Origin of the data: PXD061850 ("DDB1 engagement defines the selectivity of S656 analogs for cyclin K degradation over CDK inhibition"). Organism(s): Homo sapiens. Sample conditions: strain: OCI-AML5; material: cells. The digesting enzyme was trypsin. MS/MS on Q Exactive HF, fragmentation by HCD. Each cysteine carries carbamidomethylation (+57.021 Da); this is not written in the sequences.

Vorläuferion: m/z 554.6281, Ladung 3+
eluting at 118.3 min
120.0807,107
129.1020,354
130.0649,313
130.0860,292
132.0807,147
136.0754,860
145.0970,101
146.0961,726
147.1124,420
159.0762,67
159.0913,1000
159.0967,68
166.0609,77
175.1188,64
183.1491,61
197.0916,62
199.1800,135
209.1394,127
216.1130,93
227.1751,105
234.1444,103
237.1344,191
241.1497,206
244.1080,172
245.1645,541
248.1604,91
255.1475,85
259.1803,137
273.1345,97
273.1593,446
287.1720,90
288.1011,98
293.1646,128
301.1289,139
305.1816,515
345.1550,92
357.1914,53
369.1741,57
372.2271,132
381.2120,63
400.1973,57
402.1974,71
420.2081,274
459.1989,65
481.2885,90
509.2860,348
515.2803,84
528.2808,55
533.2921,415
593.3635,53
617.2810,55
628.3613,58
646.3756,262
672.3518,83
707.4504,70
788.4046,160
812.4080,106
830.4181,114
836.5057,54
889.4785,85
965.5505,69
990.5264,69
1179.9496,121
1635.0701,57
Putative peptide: [Delta:H(2)C(2)]-VFVHYTGWLLDGTK, strong
Calculated mass: 1660.8613 Da; Error: +0.7 ppm; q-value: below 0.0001; From protein: Peptidyl-prolyl cis-trans isomerase FKBP4 (FKBP4, Q02790); Protein positions: 53-66; Protein's organism: Homo sapiens
Assigned peaks: 159.0913 immonium W | 136.0754 immonium Y | 245.1645 a2 | 305.1816 y3 | 273.1593 b2 | 147.1124 y1 | 533.2921 y5 | 129.1020 y1-H2O | 509.2860 b4 | 130.0860 y1-NH3 | 420.2081 y4 | 646.3756 y6 | 237.1344 internal-VH | 244.1080 internal-GW | 301.1289 internal-HY | 199.1800 internal-LL-CO | 372.2271 b3 | 209.1394 internal-VH-CO | 830.4181 b7 | 120.0807 immonium F | 812.4080 b7-H2O | 227.1751 internal-LL | 273.1345 internal-HY-CO | 216.1130 internal-GW-CO | 345.1550 internal-TGW | 248.1604 y2 | 481.2885 a4 | 287.1720 y3-H2O | 255.1475 b4^2 | 889.4785 y8 | 515.2803 y5-H2O | 672.3518 b5 | 402.1974 y4-H2O | 990.5264 y9 | 159.0762 internal-TG | 459.1989 internal-HYTG | 628.3613 y6-H2O | 400.1973 internal-VHY | 528.2808 internal-WLLD | 357.1914 internal-GWL